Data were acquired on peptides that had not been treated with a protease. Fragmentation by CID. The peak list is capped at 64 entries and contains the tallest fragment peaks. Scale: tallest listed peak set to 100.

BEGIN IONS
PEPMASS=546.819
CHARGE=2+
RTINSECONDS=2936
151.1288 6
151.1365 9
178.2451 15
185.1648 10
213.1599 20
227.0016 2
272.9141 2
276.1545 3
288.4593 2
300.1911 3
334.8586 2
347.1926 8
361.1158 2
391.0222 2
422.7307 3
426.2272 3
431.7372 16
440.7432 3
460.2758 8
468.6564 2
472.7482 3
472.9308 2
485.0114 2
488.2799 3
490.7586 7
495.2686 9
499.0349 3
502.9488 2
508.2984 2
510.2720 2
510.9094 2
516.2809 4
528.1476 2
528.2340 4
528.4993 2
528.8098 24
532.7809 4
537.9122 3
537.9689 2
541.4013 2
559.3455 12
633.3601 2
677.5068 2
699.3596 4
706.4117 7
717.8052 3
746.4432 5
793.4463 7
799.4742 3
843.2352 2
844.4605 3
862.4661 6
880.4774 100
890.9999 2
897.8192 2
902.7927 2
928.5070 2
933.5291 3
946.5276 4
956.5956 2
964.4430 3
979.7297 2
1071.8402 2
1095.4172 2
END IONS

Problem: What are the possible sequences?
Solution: VLSSFVLAEK [almost certain]

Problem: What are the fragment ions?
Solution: 185.1648 a(2), 213.1599 b(2), 276.1545 y(2), 300.1911 b(3), 347.1926 y(3), 431.7372 y(8)-H2O^2, 440.7432 y(8)^2, 460.2758 y(4), 488.2799 y(9)-H2O^2, 516.2809 b(5)-H2O, 559.3455 y(5), 633.3601 b(6), 706.4117 y(6), 746.4432 b(7), 793.4463 y(7), 799.4742 b(8)-H2O, 862.4661 y(8)-H2O, 880.4774 y(8), 928.5070 b(9)-H2O, 946.5276 b(9)